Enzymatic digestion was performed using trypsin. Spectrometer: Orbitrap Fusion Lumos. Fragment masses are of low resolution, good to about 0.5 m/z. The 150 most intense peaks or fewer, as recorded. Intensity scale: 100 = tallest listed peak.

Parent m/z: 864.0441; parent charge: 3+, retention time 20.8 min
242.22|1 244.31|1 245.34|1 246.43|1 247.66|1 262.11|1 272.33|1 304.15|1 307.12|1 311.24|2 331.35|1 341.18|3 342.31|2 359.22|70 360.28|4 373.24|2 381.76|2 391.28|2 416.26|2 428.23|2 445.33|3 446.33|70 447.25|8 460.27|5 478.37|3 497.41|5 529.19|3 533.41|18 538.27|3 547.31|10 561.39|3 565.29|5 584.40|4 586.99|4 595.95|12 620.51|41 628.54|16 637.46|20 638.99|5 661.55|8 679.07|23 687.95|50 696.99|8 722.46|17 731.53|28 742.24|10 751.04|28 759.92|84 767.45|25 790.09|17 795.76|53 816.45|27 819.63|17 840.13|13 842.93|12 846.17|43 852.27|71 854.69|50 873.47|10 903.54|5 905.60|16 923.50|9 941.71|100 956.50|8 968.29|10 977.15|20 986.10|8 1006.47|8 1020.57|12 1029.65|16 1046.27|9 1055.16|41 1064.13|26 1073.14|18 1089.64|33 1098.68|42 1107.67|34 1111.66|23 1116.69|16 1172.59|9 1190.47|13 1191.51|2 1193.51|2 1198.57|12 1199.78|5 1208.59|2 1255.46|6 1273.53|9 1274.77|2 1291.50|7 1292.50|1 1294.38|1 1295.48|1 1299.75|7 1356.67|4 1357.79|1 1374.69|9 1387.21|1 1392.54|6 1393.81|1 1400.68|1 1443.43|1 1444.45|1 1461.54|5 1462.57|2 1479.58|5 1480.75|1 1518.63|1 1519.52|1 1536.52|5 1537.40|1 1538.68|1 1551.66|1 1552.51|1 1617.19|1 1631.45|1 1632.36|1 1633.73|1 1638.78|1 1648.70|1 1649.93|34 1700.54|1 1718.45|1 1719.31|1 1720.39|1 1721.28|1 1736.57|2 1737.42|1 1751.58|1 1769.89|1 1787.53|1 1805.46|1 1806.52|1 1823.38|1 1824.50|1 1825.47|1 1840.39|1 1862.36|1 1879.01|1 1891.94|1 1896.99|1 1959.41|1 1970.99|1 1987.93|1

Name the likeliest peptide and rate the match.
{"[TMT6plex]-SQS[Phospho]FNTDTTTSGISSM[Oxidation]SSSPSR": "high, 85%", "[TMT6plex]-S[Phospho]QSFNTDTTTSGISSM[Oxidation]SSSPSR": "very low, 10%"}

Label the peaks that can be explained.
359.22 [y3], 360.28 [y3 13C], 445.33 [b2], 446.33 [y4], 447.25 [y4 13C], 533.41 [y5], 584.40 [a3], 595.95 [b8 2+], 620.51 [y6], 661.55 [b4-H3PO4], 696.99 [b10 2+], 731.53 [a4 or b11-H2O 2+], 759.92 [b12-H2O 2+], 767.45 [y7], 816.45 [b13-H2O 2+], 854.69 [y8], 873.47 [b5], 903.54 [b15-H2O 2+], 923.50 [y9-H2O], 941.71 [y9], 956.50 [b6-H2O], 977.15 [b16-H2O 2+], 986.10 [b16 2+], 1020.57 [b17-H2O 2+], 1029.65 [b17 2+], 1064.13 [b18-H2O 2+], 1073.14 [b18 2+], 1089.64 [b7], 1107.67 [b19-H2O 2+], 1111.66 [y11], 1172.59 [b8-H2O], 1198.57 [y12], 1299.75 [y13], 1374.69 [b10-H2O], 1649.93 [b13], 1970.99 [b16]